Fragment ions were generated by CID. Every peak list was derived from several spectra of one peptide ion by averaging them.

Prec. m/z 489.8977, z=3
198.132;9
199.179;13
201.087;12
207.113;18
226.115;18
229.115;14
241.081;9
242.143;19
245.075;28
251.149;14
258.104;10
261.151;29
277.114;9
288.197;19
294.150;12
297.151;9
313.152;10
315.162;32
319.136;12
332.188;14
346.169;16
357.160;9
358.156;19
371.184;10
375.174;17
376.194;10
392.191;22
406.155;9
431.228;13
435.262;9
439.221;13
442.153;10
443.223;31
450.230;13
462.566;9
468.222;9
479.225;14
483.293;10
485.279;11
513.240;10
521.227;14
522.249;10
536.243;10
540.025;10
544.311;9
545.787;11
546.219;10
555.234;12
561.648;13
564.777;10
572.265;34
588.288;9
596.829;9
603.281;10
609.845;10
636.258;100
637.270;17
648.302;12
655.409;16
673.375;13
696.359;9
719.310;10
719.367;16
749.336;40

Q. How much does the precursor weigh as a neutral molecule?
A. 1466.671 Da [(m/z − 1.00728) × 3].

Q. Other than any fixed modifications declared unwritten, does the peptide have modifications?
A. Negative.

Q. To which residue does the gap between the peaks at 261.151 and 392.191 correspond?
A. A gap of 131.040 fits methionine (M), residue mass 131.040.

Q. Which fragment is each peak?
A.
  261.151 y2
  392.191 y3
  521.227 y4
  636.258 y5
  749.336 y6
  375.174 y6^2
  513.240 y8^2
  315.162 b3
  443.223 b4
  572.265 b5
  719.310 b6
  297.151 b3-H2O
  555.234 b5-NH3
  358.156 IDE internal
  371.184 LQE internal
  637.270 y5 M+1

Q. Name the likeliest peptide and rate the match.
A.
  SNLQEFIDEMNK (almost certain, 99%)

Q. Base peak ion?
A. Ion y5 is the peak at m/z 636.258: the last 5 residues (DEMNK), charge 1+.

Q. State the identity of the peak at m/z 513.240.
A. That's y8^2 at m/z 513.240, in other words the last 8 residues (EFIDEMNK), charge 2+.

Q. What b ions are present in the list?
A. b3, b4, b5 and b6.

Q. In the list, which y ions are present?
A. y2, y3, y4, y5, y6 and y8.